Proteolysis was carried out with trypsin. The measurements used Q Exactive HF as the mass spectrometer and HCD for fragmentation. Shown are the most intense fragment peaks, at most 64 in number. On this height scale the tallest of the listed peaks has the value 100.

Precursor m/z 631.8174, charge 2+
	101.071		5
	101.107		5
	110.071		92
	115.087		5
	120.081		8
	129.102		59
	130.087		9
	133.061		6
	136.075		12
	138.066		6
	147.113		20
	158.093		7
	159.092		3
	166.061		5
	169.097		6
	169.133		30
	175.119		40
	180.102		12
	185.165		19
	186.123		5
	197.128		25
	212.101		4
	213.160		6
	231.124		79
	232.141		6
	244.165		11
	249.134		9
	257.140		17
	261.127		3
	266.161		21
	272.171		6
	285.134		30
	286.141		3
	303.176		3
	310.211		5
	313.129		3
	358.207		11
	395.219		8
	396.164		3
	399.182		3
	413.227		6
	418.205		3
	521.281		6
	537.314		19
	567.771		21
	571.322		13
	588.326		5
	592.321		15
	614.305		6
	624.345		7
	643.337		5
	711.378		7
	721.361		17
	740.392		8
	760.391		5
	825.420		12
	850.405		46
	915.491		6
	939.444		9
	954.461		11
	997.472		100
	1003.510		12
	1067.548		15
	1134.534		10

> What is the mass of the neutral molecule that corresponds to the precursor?
M = (m/z − 1.00728) × 2 = 1261.620 Da.

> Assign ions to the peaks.
175.119 = y1 +R, 303.176 = y3 +GA, 521.281 = y5 +FA, 592.321 = y6 +A, 721.361 = y7 +E, 850.405 = y8 +E, 997.472 = y9 +F, 1134.534 = y10 +H, 567.771 = y10++, 266.161 = b2 +KH, 413.227 = b3 +F, 158.093 = y1-NH3, 249.134 = b2-NH3, 395.219 = b3-H2O, 101.107 = a1, 257.140 = HF-CO internal, 285.134 = HF internal, 110.071 = immonium H, 120.081 = immonium F

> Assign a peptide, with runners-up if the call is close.
KHFEEAFAGAR
Certainty: confident
Other possibilities: none in contention

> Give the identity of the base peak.
What appears at m/z 997.472 is y9, namely the last 9 residues (FEEAFAGAR), charge 1+.

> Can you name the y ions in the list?
y1, y3, y5, y6, y7, y8, y9 and y10.